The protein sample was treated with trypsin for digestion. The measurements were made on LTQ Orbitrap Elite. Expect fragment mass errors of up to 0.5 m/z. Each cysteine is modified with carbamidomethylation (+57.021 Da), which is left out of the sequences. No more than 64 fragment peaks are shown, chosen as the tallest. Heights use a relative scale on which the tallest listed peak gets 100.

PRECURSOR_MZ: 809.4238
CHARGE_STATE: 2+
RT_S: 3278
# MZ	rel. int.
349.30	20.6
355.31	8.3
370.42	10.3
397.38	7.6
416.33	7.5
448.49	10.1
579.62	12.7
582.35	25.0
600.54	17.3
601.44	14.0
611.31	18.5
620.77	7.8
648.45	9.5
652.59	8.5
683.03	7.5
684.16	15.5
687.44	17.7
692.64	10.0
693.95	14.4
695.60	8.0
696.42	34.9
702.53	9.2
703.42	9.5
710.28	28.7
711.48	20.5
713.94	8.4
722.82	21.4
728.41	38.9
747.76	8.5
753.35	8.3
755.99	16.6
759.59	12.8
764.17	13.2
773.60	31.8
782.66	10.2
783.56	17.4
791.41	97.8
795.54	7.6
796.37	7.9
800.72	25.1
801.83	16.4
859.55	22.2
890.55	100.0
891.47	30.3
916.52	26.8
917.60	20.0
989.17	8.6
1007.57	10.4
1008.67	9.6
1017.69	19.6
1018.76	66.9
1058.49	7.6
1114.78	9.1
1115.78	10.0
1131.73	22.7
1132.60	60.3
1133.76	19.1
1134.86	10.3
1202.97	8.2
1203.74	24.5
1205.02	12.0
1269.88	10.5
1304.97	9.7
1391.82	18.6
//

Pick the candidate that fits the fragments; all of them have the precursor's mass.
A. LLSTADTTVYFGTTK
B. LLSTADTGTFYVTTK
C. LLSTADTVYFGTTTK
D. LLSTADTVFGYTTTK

It's B: LLSTADTGTFYVTTK. Matched b and y ion counts: 13 for A, 18 for B, 14 for C and 14 for D.

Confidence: 99%
Identified fragments: 1132.60 (y10), 696.42 (y13(2+)), 916.52 (y8), 800.72 (prec-H2O(2+)), 1203.74 (y11), 859.55 (y7), 349.30 (y3), 917.60 (y8 M+1), 1017.69 (y9), 1133.76 (y10 M+1), 1391.82 (y13), 611.31 (y5), 759.59 (b8), 1269.88 (b12), 1007.57 (b10), 448.49 (y4), 1304.97 (y12), 702.53 (b7), 397.38 (b4-H2O)